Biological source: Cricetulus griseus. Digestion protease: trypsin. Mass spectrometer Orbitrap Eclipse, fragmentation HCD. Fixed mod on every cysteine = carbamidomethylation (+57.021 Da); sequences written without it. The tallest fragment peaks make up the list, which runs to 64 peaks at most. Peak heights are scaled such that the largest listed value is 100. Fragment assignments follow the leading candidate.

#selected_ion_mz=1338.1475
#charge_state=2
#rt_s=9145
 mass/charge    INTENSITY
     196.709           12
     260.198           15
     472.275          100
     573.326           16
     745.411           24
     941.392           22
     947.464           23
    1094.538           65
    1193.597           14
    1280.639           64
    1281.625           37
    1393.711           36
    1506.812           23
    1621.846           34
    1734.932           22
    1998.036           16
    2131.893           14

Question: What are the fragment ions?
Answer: 260.198 [y2+ +IK], 472.275 [y4+ +PD], 573.326 [y5+ +T], 745.411 [y7+ +TA], 947.464 [y9+ +SD], 1094.538 [y10+ +F], 1193.597 [y11+ +V], 1280.639 [y12+ +S], 1393.711 [y13+ +L], 1506.812 [y14+ +L], 1621.846 [y15+ +D], 1734.932 [y16+ +L], 941.392 [b8+]

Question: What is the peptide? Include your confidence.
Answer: DSLSFEDFLDLLSVFSDTATPDIK
P(correct): 99%
Next best: none in contention

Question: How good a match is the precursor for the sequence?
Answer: Calc. m/z 1338.1524, error -3.6 ppm.